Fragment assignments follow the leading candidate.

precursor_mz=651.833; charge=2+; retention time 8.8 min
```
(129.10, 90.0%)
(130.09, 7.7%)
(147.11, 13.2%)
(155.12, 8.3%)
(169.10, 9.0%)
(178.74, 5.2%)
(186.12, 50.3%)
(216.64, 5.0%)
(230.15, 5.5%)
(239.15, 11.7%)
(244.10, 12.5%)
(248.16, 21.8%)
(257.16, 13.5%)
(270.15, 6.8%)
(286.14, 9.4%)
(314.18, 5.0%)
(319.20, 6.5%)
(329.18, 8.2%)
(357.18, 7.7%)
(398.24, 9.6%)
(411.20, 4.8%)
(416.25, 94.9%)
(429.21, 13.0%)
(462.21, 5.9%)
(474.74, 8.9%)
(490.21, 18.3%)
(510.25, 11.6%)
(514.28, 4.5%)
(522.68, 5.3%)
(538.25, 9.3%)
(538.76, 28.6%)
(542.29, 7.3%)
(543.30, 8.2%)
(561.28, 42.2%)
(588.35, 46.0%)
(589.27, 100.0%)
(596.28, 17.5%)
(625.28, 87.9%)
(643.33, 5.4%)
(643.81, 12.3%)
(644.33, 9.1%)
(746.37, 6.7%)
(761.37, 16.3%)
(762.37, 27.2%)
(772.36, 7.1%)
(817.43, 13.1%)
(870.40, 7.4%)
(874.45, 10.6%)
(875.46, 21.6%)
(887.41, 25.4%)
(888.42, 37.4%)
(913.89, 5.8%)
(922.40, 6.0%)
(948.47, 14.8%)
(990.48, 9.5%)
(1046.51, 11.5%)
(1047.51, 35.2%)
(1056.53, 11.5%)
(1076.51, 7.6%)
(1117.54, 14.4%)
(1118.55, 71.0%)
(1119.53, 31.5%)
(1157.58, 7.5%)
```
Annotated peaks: 147.11 (y1 +K); 248.16 (y2 +T); 319.20 (y3 +A); 416.25 (y4 +P); 761.37 (y7 +TED); 874.45 (y8 +I); 1046.51 (y10 +GD); 1117.54 (y11 +A); 186.12 (b2 +GK); 257.16 (b3 +A); 314.18 (b4 +G); 429.21 (b5 +D); 542.29 (b6 +I); 887.41 (b9 +TED); 129.10 (y1-H2O); 130.09 (y1-NH3); 230.15 (y2-H2O); 398.24 (y4-H2O); 169.10 (b2-NH3); 239.15 (b3-H2O); 411.20 (b5-H2O); 870.40 (b9-NH3); 643.33 (prec-NH3^2+); 244.10 (AGD internal); 270.15 (PAT internal); 286.14 (GDI internal); 357.18 (AGDI internal)
Leading candidate: GKAGDITEDPATK (prob. 99%)
Elemental formula: C54H91N15O22
Theoretical neutral mass: 1301.6463 Da
Matched intensity: 39%
Source protein: Quinone-modifying oxidoreductase subunit QmoA (SAMN02745219_03059, A0A1M6L541)
Protein positions: 312-324
Precursor neutral mass: 1301.651 Da

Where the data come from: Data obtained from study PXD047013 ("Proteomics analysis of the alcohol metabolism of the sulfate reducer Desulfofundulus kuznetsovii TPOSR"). The sample was obtained from Desulfofundulus sp. TPOSR. Proteolysis: trypsin. Note that the data were acquired on Orbitrap Exploris 480 with HCD fragmentation.